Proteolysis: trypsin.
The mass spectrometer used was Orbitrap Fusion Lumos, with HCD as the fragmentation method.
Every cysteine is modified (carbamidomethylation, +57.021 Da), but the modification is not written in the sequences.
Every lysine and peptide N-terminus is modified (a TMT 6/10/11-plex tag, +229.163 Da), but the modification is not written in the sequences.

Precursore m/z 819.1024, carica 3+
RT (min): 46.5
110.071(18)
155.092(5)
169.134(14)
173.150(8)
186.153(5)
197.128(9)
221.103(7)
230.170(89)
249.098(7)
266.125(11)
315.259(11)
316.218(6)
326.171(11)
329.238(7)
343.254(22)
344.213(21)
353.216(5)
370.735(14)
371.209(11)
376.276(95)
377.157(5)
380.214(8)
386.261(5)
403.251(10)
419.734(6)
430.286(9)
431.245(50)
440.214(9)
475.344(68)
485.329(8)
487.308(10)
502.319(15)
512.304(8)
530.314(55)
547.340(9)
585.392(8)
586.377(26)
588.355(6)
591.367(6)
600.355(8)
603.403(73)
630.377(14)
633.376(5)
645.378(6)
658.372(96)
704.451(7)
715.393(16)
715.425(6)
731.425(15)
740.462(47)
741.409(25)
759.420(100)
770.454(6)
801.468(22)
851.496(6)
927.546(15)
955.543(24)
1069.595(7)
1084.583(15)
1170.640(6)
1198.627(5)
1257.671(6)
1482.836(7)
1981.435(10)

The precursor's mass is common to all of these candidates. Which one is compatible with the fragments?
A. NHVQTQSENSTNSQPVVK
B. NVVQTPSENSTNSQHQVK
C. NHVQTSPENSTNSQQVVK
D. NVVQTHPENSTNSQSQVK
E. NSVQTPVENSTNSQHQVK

It's E: NSVQTPVENSTNSQHQVK. Totals of matched b and y ions: 3 for A, 12 for B, 3 for C, 4 for D and 16 for E.

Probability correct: 0.99
Ion assignments:
- immonium H, 110.071
- int PV-CO, 169.134
- int PV, 197.128
- cleaved tag, 230.170
- int QH, 266.125
- a1, 316.218
- int PVE, 326.171
- b1, 344.213
- y4 2+, 370.735
- y1, 376.276
- a2, 403.251
- b2, 431.245
- int PVEN, 440.214
- y2, 475.344
- a3, 502.319
- b3-H2O, 512.304
- b3, 530.314
- y3-H2O, 585.392
- y3-NH3, 586.377
- y3, 603.403
- a4, 630.377
- b4, 658.372
- a5, 731.425
- y4, 740.462
- b5-H2O, 741.409
- b5, 759.420
- y5-NH3, 851.496
- a7, 927.546
- b7, 955.543
- y7, 1069.595
- b8, 1084.583
- y8, 1170.640
- b9, 1198.627
- y9, 1257.671